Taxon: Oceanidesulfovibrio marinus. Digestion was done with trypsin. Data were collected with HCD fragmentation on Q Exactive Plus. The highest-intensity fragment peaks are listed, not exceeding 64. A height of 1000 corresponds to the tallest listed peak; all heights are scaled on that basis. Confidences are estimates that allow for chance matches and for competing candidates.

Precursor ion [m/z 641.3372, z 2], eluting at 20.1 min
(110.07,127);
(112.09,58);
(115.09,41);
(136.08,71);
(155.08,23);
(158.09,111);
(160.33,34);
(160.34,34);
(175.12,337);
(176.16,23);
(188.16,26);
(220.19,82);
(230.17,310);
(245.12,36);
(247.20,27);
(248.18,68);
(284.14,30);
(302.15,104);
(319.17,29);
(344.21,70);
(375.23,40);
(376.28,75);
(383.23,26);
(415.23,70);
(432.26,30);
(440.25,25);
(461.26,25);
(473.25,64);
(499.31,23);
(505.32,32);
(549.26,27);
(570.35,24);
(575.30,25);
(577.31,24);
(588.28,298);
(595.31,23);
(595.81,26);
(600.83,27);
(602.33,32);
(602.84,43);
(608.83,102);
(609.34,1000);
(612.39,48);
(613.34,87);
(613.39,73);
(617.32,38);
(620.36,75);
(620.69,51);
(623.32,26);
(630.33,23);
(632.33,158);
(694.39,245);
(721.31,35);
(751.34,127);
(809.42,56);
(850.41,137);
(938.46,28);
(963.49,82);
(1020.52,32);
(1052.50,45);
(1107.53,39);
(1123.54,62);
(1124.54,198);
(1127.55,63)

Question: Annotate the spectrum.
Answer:
y1 175.12
y3 319.17
y4 432.26
y6 694.39
y7 809.42
y8 938.46
b1 344.21
b2 473.25
b3 588.28
b4 751.34
b5 850.41
b6 963.49
b7 1020.52
y1-NH3 158.09
y2-NH3 245.12
y3-NH3 302.15
y4-NH3 415.23
parent-H2O(2+) 632.33
imm. R-NH3 112.09
imm. Y 136.08
whole tag 230.17

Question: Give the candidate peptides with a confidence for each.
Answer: {"[TMT6plex]-NEDYVIGSR": "99%"}